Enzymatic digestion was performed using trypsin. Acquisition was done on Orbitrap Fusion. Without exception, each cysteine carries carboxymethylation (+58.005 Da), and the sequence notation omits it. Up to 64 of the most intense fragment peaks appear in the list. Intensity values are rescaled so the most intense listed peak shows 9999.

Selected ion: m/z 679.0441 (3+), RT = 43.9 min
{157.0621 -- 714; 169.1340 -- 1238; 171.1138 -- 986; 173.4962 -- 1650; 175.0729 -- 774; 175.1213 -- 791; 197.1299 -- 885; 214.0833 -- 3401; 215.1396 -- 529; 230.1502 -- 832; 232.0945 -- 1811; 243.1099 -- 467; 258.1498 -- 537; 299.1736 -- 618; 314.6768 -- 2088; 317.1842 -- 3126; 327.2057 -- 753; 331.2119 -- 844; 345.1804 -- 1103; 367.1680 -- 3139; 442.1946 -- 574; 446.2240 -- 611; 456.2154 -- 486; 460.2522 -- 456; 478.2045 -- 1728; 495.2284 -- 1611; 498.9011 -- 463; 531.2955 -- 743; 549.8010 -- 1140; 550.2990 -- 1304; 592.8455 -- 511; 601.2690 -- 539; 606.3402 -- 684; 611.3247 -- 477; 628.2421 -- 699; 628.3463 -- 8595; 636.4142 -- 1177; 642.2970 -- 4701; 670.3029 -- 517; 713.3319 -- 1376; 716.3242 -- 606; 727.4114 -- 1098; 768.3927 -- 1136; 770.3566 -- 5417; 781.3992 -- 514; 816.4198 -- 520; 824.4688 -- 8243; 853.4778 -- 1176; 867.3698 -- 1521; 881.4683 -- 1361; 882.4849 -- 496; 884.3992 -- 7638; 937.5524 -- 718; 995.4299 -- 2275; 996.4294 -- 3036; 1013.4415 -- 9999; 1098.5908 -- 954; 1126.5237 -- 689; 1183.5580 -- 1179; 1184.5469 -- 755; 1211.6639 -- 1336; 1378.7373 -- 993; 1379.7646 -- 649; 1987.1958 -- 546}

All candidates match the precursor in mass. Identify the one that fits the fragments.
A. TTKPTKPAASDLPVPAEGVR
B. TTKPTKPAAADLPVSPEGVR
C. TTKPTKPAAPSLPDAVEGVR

A; TTKPTKPAASDLPVPAEGVR. The b and y ion matches total 15 for A, 5 for B and 5 for C.

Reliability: firm
Labelled peaks: 175.1213 = y1 | 314.6768 = y6²⁺ | 327.2057 = internal TKP | 331.2119 = y3 | 442.1946 = internal PAASD | 460.2522 = y4 | 531.2955 = y5 | 549.8010 = b11²⁺ | 550.2990 = b11²⁺+i | 606.3402 = b12²⁺ | 611.3247 = y6-NH3 | 628.3463 = y6 | 727.4114 = y7 | 824.4688 = y8 | 881.4683 = b18²⁺ | 937.5524 = y9 | 1098.5908 = b11 | 1211.6639 = b12 | 1378.7373 = y14